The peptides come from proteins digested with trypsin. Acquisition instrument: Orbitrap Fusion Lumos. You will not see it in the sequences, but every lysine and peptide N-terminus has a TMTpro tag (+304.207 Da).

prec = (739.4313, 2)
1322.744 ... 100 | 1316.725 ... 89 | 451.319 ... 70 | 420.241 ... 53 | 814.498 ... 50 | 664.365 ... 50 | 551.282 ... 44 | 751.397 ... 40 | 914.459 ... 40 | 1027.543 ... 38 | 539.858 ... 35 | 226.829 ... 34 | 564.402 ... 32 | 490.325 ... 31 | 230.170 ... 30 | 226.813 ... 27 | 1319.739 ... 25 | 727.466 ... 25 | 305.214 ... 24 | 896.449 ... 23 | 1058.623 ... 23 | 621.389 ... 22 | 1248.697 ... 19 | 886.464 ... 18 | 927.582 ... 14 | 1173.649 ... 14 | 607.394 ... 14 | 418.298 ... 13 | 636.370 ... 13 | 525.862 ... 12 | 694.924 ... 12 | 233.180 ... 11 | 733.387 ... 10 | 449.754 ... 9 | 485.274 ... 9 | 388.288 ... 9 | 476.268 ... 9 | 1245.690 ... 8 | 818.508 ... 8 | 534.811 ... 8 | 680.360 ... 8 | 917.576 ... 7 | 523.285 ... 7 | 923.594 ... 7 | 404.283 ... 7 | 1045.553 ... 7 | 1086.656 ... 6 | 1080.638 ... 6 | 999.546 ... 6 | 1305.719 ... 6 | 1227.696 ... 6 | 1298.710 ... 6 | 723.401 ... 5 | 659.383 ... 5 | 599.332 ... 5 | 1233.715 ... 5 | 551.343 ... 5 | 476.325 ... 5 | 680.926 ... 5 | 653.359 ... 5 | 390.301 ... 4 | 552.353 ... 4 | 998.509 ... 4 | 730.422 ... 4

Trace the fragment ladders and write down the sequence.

Converting the precursor at m/z 739.4313 (2+) to neutral mass gives 1476.848 Da.

The y series is read from the C-terminus and starts from water plus a proton (19.018):
y1 451.319: +432.301 = K(+304.21)
y2 564.402: +113.083 = L/I
y3 727.466: +163.064 = Y
y4 814.498: +87.032 = S
y5 927.582: +113.084 = L/I
y6 1058.623: +131.041 = M
Gap between the last y ion and the whole peptide (MH+): 419.23 = D with the terminal +304.21

b ions, from the N-terminus, starting at a proton (1.007):
b1 420.241: +419.234 = D with the terminal +304.21
b2 551.282: +131.041 = M
b3 664.365: +113.083 = L/I
b4 751.397: +87.032 = S
b5 914.459: +163.062 = Y
b6 1027.543: +113.084 = L/I
What is left from the last b ion to MH+ less water: 432.30 = K(+304.21)

Peptide match DMISYLK; calc. mass 1476.851 Da. Note that the steps do not separate L from I.

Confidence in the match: near certain, 99%
Annotated peaks:
* 305.214 = intact tag
* 420.241 = b1
* 451.319 = y1
* 523.285 = a2
* 551.282 = b2
* 564.402 = y2
* 636.370 = a3
* 664.365 = b3
* 723.401 = a4
* 727.466 = y3
* 730.422 = parent-H2O^2
* 733.387 = b4-H2O
* 751.397 = b4
* 814.498 = y4
* 886.464 = a5
* 896.449 = b5-H2O
* 914.459 = b5
* 927.582 = y5
* 999.546 = a6
* 1027.543 = b6
* 1058.623 = y6